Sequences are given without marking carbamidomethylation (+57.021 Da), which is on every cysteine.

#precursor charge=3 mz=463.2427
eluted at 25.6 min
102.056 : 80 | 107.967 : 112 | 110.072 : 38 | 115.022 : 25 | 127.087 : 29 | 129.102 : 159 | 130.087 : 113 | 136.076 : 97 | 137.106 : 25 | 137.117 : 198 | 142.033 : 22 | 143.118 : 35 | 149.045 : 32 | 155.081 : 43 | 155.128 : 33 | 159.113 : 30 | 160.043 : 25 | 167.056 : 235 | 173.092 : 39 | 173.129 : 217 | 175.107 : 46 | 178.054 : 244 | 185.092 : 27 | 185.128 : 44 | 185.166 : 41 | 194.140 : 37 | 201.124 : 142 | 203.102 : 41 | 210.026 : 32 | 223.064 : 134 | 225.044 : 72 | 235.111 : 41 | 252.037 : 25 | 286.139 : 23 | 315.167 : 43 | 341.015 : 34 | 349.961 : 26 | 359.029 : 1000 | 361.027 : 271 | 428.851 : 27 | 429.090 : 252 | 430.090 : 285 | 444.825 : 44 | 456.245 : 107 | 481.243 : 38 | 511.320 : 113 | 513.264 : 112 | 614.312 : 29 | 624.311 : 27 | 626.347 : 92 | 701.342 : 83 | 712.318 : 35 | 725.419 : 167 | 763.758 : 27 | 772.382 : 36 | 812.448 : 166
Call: TTTAAAVASTGPSSR(+10)
Probability: 90%
Other candidates: none
Modifications: a heavy SILAC label on R15 | Formula: C49[13C]6H96N14[15N]4O23 | Precursor mass error: +6.1 ppm | Intensity explained: 10% | Backbone bonds with an ion: 7 of 14 | Protein: Microtubule-associated protein 4 (MAP4, P27816) | Measured neutral mass: 1386.706 Da
Assignments: 175.107 is a2, 185.092 is b2-H2O, 185.128 is y1, 203.102 is b2, 286.139 is b3-H2O, 456.245 is y4, 513.264 is y5, 614.312 is y6, 701.342 is y7, 772.382 is y8

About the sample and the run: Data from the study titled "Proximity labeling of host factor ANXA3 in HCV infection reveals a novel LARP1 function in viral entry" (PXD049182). Protein digestion was performed with trypsin. Note that the data were acquired on Q Exactive with HCD fragmentation.